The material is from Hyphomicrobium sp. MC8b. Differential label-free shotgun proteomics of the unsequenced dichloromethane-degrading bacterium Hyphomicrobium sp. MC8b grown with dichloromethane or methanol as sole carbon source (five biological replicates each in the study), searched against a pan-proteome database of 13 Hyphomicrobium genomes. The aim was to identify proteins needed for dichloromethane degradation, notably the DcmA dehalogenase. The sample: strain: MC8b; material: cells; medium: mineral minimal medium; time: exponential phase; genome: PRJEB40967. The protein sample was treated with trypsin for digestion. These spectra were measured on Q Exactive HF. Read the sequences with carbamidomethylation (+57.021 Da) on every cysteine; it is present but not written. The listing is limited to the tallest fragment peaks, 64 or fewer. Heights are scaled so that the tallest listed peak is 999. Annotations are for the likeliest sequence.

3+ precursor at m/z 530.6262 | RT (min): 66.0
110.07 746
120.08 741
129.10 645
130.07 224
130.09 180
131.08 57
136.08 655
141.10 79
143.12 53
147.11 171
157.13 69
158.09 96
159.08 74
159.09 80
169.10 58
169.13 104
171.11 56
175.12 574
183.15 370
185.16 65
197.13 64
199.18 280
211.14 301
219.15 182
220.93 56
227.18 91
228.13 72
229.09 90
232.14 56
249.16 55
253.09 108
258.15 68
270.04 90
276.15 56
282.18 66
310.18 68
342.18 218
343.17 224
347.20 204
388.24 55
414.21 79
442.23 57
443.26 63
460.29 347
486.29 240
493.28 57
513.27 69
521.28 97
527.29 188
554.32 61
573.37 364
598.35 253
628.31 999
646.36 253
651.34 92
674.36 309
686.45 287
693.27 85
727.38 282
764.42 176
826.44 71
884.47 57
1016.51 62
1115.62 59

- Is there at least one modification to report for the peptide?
  The answer is no.

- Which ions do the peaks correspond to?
  147.11 [y1 +K], 310.18 [y2 +Y], 651.34 [y5 +NNL], 764.42 [y6 +L], 343.17 [b3 +RDA], 442.23 [b4 +V], 513.27 [b5 +A], 628.31 [b6 +D], 727.38 [b7 +V], 826.44 [b8 +V], 527.29 [b10++ +LN], 129.10 [y1-H2O], 130.09 [y1-NH3], 342.18 [int(LNN)], 136.08 [imm. Y]

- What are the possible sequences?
  RDAVADVVLNNLYK, almost certain, 99%

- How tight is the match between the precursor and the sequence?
  Theoretical m/z 530.6264; mass error -0.3 ppm.

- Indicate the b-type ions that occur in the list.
  b3, b4, b5, b6, b7, b8 and b10.

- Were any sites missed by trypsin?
  Missed sites: 1, after R1.

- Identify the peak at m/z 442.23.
  m/z 442.23 represents b4, namely the first 4 residues (RDAV), charge 1+.